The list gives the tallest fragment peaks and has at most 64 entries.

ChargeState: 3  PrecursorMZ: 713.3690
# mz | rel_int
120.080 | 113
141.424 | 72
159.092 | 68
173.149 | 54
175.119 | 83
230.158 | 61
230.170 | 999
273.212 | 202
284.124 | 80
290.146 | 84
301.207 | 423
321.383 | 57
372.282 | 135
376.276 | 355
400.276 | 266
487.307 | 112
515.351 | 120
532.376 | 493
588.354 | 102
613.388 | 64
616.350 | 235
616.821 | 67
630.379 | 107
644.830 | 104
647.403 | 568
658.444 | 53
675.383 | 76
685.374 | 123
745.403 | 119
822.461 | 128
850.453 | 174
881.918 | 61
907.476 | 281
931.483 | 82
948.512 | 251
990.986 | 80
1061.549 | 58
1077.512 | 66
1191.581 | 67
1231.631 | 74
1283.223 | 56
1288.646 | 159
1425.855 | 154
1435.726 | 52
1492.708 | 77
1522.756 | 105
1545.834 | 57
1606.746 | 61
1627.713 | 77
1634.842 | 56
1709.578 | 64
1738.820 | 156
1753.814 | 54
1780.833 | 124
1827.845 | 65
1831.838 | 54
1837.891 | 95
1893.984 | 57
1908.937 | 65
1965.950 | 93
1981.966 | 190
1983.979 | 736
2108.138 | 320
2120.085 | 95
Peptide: [TMT6plex]-AVSESFGPGEWDDRK[TMT6plex] (very high)
PTMs: a TMT 6/10/11-plex tag on the N-terminus and a TMT 6/10/11-plex tag on K15; Theoretical neutral mass: 2137.0846 Da; Matched intensity: 66%; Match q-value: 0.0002; Source protein: Transmembrane BAX inhibitor motif containing 1 (TMBIM1, A0A8C0P477); Location: 79-93; Taxon: Canis lupus; Precursor neutral mass: 2137.085 Da; Order taken from the database: P8-G9, W11-D12
Identified fragments:
376.276	y1
532.376	y2
647.403	y3
948.512	y5
1231.631	y8
1288.646	y9
644.830	y9++
1435.726	y10
1522.756	y11
1738.820	y13
1837.891	y14
301.207	b1
400.276	b2
487.307	b3
616.350	b4
850.453	b6
907.476	b7
1061.549	b9
881.918	b14++
515.351	y2-NH3
630.379	y3-NH3
745.403	y4-NH3
931.483	y5-NH3
685.374	b5-H2O
273.212	a1
372.282	a2
588.354	a4
822.461	a6
284.124	internal-PGE
120.080	imm F
159.092	imm W
230.170	tag ion

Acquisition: The sample analysed here came from Canis lupus familiaris. Recorded for this sample: strain: MDCK-II. The digest was prepared with trypsin. The experiment used Orbitrap Fusion Lumos as its mass spectrometer.